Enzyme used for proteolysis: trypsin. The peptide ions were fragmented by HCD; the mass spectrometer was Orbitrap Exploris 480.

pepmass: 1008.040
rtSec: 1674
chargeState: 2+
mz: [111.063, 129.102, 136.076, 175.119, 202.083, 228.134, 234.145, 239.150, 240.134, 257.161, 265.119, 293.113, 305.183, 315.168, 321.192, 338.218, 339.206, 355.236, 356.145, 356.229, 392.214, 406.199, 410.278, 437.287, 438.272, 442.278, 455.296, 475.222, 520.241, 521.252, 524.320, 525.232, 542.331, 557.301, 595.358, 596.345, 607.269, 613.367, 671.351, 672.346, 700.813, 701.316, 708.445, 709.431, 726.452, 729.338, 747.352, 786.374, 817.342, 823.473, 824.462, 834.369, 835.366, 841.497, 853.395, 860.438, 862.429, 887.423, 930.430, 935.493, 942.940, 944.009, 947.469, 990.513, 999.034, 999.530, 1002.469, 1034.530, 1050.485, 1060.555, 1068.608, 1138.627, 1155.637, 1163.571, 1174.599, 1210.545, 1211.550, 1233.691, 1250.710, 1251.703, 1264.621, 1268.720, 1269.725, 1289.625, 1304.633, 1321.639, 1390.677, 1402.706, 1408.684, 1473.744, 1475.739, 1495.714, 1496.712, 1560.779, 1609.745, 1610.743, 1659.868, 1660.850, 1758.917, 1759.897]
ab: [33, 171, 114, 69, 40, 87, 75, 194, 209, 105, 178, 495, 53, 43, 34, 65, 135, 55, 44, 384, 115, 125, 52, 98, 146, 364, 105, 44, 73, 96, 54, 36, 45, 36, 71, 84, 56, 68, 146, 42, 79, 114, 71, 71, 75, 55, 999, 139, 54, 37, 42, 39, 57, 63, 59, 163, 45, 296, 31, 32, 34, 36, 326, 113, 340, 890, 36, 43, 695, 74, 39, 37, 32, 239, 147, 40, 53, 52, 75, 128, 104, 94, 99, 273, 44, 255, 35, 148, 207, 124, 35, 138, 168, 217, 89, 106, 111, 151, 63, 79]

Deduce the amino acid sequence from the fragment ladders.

The precursor's neutral mass is 2014.065 Da, given m/z 1008.040 and charge 2+.

The y ions, taken from the C-terminus, build up from water plus a proton (19.018):
y2 234.145: +215.127 = a mass that would fit K + S
y3 305.183: +71.038 = A
y4 392.214: +87.031 = S
y5 521.252: +129.038 = E
y7 747.352: +226.100 = a mass that would fit E + P
y8 860.438: +113.086 = L/I
y9 947.469: +87.031 = S
y10 1060.555: +113.086 = L/I
y11 1174.599: +114.044 = N
y12 1289.625: +115.026 = D
y13 1402.706: +113.081 = L/I
y14 1473.744: +71.038 = A
y15 1560.779: +87.035 = S
y17 1758.917: +198.138 = a mass that would fit V + V
Final y -> MH+: 256.16 = a mass that would fit K + Q

Here is the b series, read from the N-terminus and starting from a proton (1.007):
b2 257.161: +256.154 = a mass that would fit K + Q
b3 356.229: +99.068 = V
b4 455.296: +99.067 = V
b5 542.331: +87.035 = S
b6 613.367: +71.036 = A
b7 726.452: +113.085 = L/I
b? 1068.608: +342.156 = an unassigned stretch
b? 1155.637: +87.029 = S
b? 1268.720: +113.083 = L/I

These singly charged ions give only part of the sequence: [256.154 Da]VVSALDNLSL[226.100 Da]ESA[215.127 Da]. L is written for L/I.

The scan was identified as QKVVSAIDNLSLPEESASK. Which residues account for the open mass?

The gap of 256.154 is QK, calculated 256.154.
The gap of 226.100 is PE, calculated 226.095.
The gap of 215.127 is SK, calculated 215.127.
Its calculated mass is 2014.058 Da, and the precursor gives 2014.065.

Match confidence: 0.99
Matched peaks: y2 (234.145), y3 (305.183), y4 (392.214), y5 (521.252), y7 (747.352), y8 (860.438), y9 (947.469), y10 (1060.555), y11 (1174.599), y12 (1289.625), y13 (1402.706), y14 (1473.744), y15 (1560.779), y17 (1758.917), y18^2 (944.009), b2 (257.161), b3 (356.229), b4 (455.296), b5 (542.331), b6 (613.367), b7 (726.452), b10 (1068.608), b11 (1155.637), b12 (1268.720), y1-H2O (129.102), y7-H2O (729.338), y18-NH3^2 (935.493), b2-H2O (239.150), b2-NH3 (240.134), b3-H2O (338.218), b3-NH3 (339.206), b4-H2O (437.287), b4-NH3 (438.272), b5-H2O (524.320), b6-H2O (595.358), b6-NH3 (596.345), b7-H2O (708.445), b7-NH3 (709.431), b8-H2O (823.473), b12-H2O (1250.710), b12-NH3 (1251.703), parent-H2O^2 (999.034), parent-NH3^2 (999.530), int(NL) (228.134), int(NLS) (315.168), int(PEE) (356.145), b12+i (1269.725)